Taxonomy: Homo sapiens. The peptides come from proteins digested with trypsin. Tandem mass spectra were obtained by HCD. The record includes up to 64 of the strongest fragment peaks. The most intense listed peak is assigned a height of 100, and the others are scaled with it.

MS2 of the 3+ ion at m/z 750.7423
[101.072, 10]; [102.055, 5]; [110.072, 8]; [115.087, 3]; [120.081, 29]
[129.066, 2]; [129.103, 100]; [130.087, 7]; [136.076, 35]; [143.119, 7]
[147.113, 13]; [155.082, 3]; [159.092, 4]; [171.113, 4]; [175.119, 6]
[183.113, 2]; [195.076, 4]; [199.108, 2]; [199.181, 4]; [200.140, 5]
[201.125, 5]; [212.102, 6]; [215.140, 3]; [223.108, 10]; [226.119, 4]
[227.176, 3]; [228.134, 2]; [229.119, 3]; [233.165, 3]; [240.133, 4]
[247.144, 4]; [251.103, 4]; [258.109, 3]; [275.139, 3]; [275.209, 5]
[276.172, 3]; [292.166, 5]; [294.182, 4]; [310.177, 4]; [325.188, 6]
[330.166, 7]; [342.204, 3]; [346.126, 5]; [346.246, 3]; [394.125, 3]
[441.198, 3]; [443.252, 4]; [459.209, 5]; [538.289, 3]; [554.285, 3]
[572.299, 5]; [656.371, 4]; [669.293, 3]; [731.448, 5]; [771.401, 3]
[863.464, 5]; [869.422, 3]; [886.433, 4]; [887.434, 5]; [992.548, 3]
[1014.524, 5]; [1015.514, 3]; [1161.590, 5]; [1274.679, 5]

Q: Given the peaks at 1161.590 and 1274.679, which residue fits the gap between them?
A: Observed difference: 113.089. Matching residue: leucine or isoleucine (L/I). Residue mass: 113.084.

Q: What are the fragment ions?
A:
m/z 102.055: immonium E
m/z 120.081: immonium F
m/z 129.103: y1-H2O+
m/z 130.087: y1-NH3+
m/z 136.076: immonium Y
m/z 147.113: y1+
m/z 275.139: b2-NH3+
m/z 275.209: y2+
m/z 292.166: b2+
m/z 330.166: internal TDL
m/z 342.204: internal DLL
m/z 346.126: internal ETD
m/z 346.246: y3+
m/z 394.125: internal DDY
m/z 443.252: internal TDLL
m/z 459.209: internal ETDL
m/z 572.299: y9-H2O++
m/z 656.371: y5+
m/z 771.401: y6+
m/z 863.464: b7+
m/z 886.433: y7+
m/z 887.434: y7+ M+1
m/z 1014.524: y8+
m/z 1161.590: y9+
m/z 1274.679: y10+

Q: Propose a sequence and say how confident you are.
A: YKETDLLILFKDDYFAKK
Estimated confidence: 0.99